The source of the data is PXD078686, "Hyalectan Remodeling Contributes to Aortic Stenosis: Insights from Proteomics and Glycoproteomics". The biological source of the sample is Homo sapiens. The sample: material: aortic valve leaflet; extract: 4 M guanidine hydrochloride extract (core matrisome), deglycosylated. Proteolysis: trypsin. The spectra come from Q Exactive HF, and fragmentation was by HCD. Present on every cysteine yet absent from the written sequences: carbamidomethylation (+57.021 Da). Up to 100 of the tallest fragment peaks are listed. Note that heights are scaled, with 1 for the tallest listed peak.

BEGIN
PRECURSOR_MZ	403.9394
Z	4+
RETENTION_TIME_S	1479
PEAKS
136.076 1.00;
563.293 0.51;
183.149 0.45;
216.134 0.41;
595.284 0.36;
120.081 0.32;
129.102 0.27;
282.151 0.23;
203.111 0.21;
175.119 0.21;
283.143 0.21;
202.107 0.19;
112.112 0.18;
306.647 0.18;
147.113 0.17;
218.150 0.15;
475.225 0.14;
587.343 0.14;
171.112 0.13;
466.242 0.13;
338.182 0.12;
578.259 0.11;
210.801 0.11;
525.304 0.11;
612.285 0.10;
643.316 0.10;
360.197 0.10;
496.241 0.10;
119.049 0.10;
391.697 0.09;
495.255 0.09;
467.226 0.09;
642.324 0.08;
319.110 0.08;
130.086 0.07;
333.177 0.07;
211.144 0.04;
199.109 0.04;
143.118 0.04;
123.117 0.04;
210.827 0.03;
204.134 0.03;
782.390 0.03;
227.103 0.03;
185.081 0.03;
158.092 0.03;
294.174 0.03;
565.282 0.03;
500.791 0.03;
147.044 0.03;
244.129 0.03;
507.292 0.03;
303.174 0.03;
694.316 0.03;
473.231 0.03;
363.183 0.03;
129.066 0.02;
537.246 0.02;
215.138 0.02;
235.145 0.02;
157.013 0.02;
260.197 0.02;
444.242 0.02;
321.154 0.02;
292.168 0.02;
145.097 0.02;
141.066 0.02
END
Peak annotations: y1 = 175.12; y2 = 303.17; y3 = 360.20; y4 = 475.23; y5 = 612.29; y5²⁺ = 306.65; y6²⁺ = 363.18; y7 = 782.39; y7²⁺ = 391.70; y8²⁺ = 473.23; b2 = 292.17; b4 = 537.25; y1-NH3 = 158.09; imm. Y = 136.08
Proposed peptides:
1. YKMNMYGLHDGQR (confidence 99%)
Mods: none
Molecular formula: C69H105N21O20S2
Calculated mass: 1611.7286 Da
Error: -0.1 ppm
Intensity explained: 25%
Cleavages seen: 10 of 12
Order not fixed by the main ion series: Y1-K2, M3-N4